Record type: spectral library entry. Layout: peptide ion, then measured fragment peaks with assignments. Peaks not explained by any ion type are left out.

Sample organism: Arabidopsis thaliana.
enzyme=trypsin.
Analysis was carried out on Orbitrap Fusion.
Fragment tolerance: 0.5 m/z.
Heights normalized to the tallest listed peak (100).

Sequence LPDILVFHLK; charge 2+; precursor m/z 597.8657
<peaks>
120.2 = 25 immonium F
129.2 = 23 y1-H2O
147.3 = 21 y1
211.3 = 16 b2
326.3 = 29 b3
397.4 = 12 y3
411.4 = 16 a4
439.4 = 15 b4
468.5 = 11 b8++
541.6 = 100 y9++
544.5 = 17 y4
643.5 = 26 y5
644.5 = 12 y5 13C
756.6 = 33 y6
757.6 = 12 y6 13C
869.6 = 12 y7
967.6 = 10 y8-NH3
984.7 = 24 y8
985.6 = 14 y8 13C
1081.7 = 10 y9
</peaks>
Probability: 0.99

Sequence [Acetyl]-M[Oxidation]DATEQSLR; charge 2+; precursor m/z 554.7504
<peaks>
175.3 = 18 y1
190.2 = 98 b1
288.3 = 9 y2
305.2 = 42 b2
376.1 = 53 b3
477.1 = 24 b4
485.4 = 13 y4-H2O
546.1 = 35 p-H2O++
632.4 = 20 y5
633.4 = 10 y5 13C
733.5 = 50 y6
734.5 = 19 y6 13C
804.5 = 23 y7
805.4 = 11 y7 13C
901.5 = 13 y8-H2O
919.5 = 100 y8
920.5 = 51 y8 13C
</peaks>
Probability: 0.99

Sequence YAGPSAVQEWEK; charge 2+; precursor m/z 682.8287
<peaks>
129.2 = 59 y1-H2O
147.2 = 48 y1
207.2 = 74 a2
235.2 = 61 b2
276.2 = 38 y2
361.3 = 37 a4
462.3 = 24 y3
537.4 = 100 y9++
566.0 = 92 y10++
573.3 = 28 y4-H2O
591.4 = 28 y4
673.6 = 83 p-H2O++
719.4 = 54 y5
818.5 = 62 y6
819.5 = 24 y6 13C
889.4 = 39 y7
976.6 = 46 y8
977.5 = 21 y8 13C
1073.6 = 36 y9
1074.6 = 19 y9 13C
1130.6 = 84 y10
1131.6 = 60 y10 13C
1201.7 = 20 y11
1202.7 = 14 y11 13C
</peaks>
Probability: 0.99